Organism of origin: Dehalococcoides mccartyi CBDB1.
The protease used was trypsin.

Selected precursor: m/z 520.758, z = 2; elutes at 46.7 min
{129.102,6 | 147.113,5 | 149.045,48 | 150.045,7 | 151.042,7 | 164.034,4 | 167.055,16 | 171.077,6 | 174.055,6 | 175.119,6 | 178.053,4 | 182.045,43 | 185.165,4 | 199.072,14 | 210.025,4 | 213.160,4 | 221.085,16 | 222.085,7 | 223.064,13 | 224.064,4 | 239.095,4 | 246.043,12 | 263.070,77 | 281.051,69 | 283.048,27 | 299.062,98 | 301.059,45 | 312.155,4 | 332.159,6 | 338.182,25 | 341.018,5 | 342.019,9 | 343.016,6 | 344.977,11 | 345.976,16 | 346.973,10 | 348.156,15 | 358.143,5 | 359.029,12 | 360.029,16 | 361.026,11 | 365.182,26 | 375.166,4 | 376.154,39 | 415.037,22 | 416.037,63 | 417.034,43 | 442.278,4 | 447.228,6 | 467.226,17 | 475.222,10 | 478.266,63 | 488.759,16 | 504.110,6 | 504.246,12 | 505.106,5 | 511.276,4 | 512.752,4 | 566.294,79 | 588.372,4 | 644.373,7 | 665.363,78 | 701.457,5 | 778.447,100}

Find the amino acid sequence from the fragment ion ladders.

For precursor m/z 520.758 and charge 2+: neutral mass 1039.501 Da.

y ions in order from the C-terminus, measured from water plus a proton (19.018):
y1 175.119: +156.101 = R
y2 338.182: +163.063 = Y
y3 467.226: +129.044 = E
y4 566.294: +99.068 = V
y5 665.363: +99.069 = V
y6 778.447: +113.084 = L/I
From the final y ion to the whole peptide (MH+): 262.06 = perhaps D + M(+15.99), or M + M (order unknown)

b series read N-terminus first; origin at a proton (1.007):
b2 263.070: +262.063 = perhaps D + M(+15.99), or M + M (order unknown)
b3 376.154: +113.084 = L/I
b4 475.222: +99.068 = V

Reading, N- to C-terminus: <gap 262.063>LVVEYR (unresolved stretches are given as masses). Leu and Ile weigh the same, so both are written L.

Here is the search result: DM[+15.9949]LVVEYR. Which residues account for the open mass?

262.063 Da is DM[+15.9949], whose residues add up to 262.062.
Peptide mass: 1039.501 Da (calculated).

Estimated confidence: 0.99
Ion assignments: 175.12 (y1); 338.18 (y2); 467.23 (y3); 566.29 (y4); 665.36 (y5); 778.45 (y6); 263.07 (b2); 376.15 (b3); 475.22 (b4); 199.07 (b2-64); 312.16 (b3-64); 358.14 (b3-18); 348.16 (a3); 447.23 (a4); 488.76 (p-64(2+))